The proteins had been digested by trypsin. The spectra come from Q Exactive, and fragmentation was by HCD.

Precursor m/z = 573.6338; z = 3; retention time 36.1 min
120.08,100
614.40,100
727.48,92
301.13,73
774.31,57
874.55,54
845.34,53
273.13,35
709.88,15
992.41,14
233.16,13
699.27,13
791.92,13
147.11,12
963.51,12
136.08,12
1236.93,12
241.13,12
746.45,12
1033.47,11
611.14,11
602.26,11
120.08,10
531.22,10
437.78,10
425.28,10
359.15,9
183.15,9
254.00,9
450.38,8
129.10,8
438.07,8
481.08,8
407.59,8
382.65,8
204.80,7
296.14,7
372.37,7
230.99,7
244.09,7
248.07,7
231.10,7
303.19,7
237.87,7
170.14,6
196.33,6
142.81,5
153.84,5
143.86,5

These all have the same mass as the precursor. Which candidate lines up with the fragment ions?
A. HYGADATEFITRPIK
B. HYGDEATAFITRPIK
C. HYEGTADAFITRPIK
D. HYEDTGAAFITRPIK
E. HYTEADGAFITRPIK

E

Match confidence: secure
Peak identities: 120.08 F immonium | 129.10 y1-H2O | 136.08 Y immonium | 147.11 y1 | 231.10 int. TE | 244.09 int. ADG | 273.13 a2 | 301.13 b2 | 359.15 b6²⁺ | 437.78 y7²⁺ | 531.22 b4 | 602.26 b5 | 614.40 y5 | 699.27 b6-H2O | 709.88 y13²⁺ | 727.48 y6 | 774.31 b7 | 845.34 b8 | 874.55 y7 | 992.41 b9